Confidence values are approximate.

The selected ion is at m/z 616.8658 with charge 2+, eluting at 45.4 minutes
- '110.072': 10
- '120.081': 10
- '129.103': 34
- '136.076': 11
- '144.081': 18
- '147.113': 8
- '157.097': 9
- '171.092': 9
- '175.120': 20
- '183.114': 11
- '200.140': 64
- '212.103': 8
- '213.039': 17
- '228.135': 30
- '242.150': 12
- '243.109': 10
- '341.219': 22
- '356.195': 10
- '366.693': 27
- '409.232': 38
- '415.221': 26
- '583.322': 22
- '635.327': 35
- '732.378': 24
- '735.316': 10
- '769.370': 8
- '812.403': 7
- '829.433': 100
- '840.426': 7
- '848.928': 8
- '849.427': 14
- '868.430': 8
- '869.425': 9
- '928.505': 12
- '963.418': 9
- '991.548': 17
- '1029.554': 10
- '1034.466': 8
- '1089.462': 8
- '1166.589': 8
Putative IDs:
  KIIDEQFVLK, 60%
Annotated peaks: y1-18 at 129.103, y8 at 991.548, F immonium at 120.081, y1 at 147.113
Another precursor seems to contribute: NLLQNPSPYGVNHTVPPPEPHR, charge 4, m/z 616.57; its peaks: y1 at 175.120, b2 at 228.135, b3 at 341.219, y3 at 409.232, b5 at 583.322, y5 at 635.327, y6 at 732.378, y7 at 829.433, y8 at 928.505, y9 at 1029.554

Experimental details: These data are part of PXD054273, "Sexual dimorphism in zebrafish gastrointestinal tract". The sample was sourced from Danio rerio. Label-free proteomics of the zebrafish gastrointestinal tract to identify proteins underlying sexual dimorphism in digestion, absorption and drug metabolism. Recorded for this sample: material: gastrointestinal tract. Digestion enzyme: trypsin. MS/MS on Q Exactive HF, fragmentation by HCD.